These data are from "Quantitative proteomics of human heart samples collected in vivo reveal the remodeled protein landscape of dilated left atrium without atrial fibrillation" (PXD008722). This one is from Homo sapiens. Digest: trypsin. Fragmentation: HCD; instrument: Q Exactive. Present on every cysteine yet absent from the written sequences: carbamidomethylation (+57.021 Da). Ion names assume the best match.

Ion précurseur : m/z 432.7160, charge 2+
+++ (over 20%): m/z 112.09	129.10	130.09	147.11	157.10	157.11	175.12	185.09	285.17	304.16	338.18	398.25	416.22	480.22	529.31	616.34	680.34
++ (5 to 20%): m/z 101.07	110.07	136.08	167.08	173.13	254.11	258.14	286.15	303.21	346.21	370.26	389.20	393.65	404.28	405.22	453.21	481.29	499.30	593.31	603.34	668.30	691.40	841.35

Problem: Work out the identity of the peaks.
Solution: 112.09 -> imm(R-NH3), 157.10 -> a(2), 157.11 -> y(1)-H2O, 167.08 -> b(2)-H2O, 175.12 -> y(1), 185.09 -> b(2), 254.11 -> b(3)-H2O, 258.14 -> internal-SLG, 389.20 -> y(7)++, 416.22 -> y(4)-CH4SO, 480.22 -> y(4), 529.31 -> y(5)-CH4SO, 593.31 -> y(5), 616.34 -> y(6)-CH4SO, 680.34 -> y(6)

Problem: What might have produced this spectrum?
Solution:
- SPSLGTM[+15.9949]R	99%
Probable co-eluting peptide: RQITQNTDYR, 3+, precursor 432.22. Ions: 285.17 -> b(2), 338.18 -> y(2), 398.25 -> b(3), 453.21 -> y(3), 499.30 -> b(4), 668.30 -> y(5)